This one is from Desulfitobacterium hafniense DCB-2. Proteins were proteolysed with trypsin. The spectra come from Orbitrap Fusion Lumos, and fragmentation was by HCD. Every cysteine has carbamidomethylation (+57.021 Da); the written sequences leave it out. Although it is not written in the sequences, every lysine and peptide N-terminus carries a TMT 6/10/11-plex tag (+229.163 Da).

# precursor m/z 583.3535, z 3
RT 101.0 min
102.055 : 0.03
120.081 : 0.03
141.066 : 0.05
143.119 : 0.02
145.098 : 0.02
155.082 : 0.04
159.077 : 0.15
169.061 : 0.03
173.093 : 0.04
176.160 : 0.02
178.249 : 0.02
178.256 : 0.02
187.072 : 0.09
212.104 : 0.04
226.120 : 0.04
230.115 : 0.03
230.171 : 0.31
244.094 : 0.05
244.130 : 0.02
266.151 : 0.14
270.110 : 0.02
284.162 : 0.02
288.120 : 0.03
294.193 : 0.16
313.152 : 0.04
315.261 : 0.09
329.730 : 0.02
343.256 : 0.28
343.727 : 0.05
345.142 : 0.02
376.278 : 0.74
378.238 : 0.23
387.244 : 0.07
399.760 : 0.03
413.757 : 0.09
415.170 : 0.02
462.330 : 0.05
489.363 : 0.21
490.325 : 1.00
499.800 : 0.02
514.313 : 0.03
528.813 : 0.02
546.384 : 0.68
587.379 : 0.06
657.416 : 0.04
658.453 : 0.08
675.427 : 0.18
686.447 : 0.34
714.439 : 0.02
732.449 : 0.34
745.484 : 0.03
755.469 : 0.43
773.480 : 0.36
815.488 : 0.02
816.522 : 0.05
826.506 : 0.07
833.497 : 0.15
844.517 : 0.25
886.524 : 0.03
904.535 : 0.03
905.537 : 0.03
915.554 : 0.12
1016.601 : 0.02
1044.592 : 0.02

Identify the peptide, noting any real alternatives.
IFPVSAATGEGLK
Chance of being right: 0.99

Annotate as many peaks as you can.
- 376.278: y1
- 489.363: y2
- 546.384: y3
- 675.427: y4
- 732.449: y5
- 833.497: y6
- 904.535: y7
- 343.256: b1
- 490.325: b2
- 587.379: b3
- 686.447: b4
- 773.480: b5
- 844.517: b6
- 915.554: b7
- 1016.601: b8
- 657.416: y4-H2O
- 714.439: y5-H2O
- 815.488: y6-H2O
- 886.524: y7-H2O
- 1044.592: y9-H2O
- 755.469: b5-H2O
- 826.506: b6-H2O
- 315.261: a1
- 462.330: a2
- 658.453: a4
- 745.484: a5
- 816.522: a6
- 141.066: internal-SA-H2O
- 145.098: internal-AT-CO
- 155.082: internal-AT-H2O
- 159.077: internal-SA
- 169.061: internal-GE-H2O
- 173.093: internal-AT
- 187.072: internal-GE
- 212.104: internal-SAA-H2O
- 226.120: internal-AAT-H2O
- 230.115: internal-SAA
- 244.094: internal-GEG
- 244.130: internal-AAT
- 266.151: internal-PVS-H2O
- 270.110: internal-TGE-H2O
- 284.162: internal-PVS
- 288.120: internal-TGE
- 345.142: internal-TGEG
- 102.055: immonium E
- 120.081: immonium F
- 230.171: cleaved tag
- 905.537: y7+i